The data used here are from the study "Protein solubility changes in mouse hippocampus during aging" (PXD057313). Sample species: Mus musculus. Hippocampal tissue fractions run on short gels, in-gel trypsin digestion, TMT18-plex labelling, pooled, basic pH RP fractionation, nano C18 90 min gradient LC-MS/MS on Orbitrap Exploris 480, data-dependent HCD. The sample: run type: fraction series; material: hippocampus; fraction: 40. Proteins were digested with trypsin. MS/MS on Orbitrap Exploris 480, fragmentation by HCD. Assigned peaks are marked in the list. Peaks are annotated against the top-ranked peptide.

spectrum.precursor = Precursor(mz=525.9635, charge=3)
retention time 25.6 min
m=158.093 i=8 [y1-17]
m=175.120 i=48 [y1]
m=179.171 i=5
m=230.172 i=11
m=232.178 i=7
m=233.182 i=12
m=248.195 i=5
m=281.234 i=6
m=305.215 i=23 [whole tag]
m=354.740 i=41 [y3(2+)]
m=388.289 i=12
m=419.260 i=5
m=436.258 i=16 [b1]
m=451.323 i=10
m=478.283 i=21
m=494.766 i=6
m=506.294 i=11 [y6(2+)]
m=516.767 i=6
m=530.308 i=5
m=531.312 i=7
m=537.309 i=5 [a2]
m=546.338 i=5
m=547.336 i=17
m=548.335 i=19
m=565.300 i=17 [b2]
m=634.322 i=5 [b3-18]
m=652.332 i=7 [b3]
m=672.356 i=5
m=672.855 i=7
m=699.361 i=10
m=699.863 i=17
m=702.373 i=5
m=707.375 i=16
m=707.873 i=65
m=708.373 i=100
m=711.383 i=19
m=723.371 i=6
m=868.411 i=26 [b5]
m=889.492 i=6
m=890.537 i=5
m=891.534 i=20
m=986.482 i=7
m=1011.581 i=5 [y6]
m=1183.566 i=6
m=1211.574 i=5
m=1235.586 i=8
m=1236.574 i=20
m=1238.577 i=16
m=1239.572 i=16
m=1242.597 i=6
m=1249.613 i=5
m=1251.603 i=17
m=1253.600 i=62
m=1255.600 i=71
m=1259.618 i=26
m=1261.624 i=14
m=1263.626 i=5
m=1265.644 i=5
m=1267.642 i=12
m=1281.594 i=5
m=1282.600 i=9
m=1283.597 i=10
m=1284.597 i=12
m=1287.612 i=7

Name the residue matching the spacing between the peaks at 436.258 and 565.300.
It works out to 129.042, which fits glutamate (E) (residue mass 129.043).

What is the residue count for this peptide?
Length: 8 residues.

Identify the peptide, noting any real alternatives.
1. (+304.21)-MESTDTK(+304.21)R (98%)

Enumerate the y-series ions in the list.
y1, y3 and y6.

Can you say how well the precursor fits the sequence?
m/z calculated: 525.9601. Resulting error: +6.5 ppm.

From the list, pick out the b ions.
b1, b2, b3 and b5.

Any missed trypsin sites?
1, on the C-terminal side of K7.